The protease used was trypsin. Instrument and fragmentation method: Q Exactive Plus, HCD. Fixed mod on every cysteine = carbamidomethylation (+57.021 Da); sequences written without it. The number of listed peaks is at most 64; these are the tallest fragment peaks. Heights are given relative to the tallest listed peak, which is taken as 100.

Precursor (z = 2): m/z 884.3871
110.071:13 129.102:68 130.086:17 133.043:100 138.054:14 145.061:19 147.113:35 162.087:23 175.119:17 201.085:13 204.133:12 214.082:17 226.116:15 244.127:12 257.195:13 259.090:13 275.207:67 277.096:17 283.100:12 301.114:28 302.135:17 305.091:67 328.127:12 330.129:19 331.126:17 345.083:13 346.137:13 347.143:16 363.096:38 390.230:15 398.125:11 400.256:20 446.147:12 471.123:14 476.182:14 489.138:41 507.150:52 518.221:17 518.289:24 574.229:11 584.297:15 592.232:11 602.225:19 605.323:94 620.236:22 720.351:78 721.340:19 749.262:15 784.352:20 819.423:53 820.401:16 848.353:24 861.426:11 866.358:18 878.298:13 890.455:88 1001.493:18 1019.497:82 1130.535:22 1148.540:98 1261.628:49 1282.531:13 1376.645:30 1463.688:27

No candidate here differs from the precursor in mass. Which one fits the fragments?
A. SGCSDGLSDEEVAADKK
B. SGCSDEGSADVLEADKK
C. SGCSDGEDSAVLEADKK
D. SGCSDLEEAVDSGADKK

Option: D; peptide: SGCSDLEEAVDSGADKK. The number of matched b and y ions is 9 for A, 9 for B, 9 for C and 17 for D.

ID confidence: 99%
Explained peaks: 147.113 -> y1, 275.207 -> y2, 390.230 -> y3, 518.289 -> y5, 605.323 -> y6, 720.351 -> y7, 819.423 -> y8, 890.455 -> y9, 1019.497 -> y10, 1148.540 -> y11, 1261.628 -> y12, 1376.645 -> y13, 1463.688 -> y14, 145.061 -> b2, 305.091 -> b3, 507.150 -> b5, 620.236 -> b6, 129.102 -> y1-H2O, 130.086 -> y1-NH3, 257.195 -> y2-H2O, 1001.493 -> y10-H2O, 1130.535 -> y11-H2O, 489.138 -> b5-H2O, 602.225 -> b6-H2O, 277.096 -> a3, 201.085 -> int. EA, 244.127 -> int. DK, 259.090 -> int. EE, 302.135 -> int. VDS, 330.129 -> int. EEA, 331.126 -> int. DSGA, 345.083 -> int. CSD-H2O, 363.096 -> int. CSD, 476.182 -> int. CSDL, 133.043 -> imm. C(cam)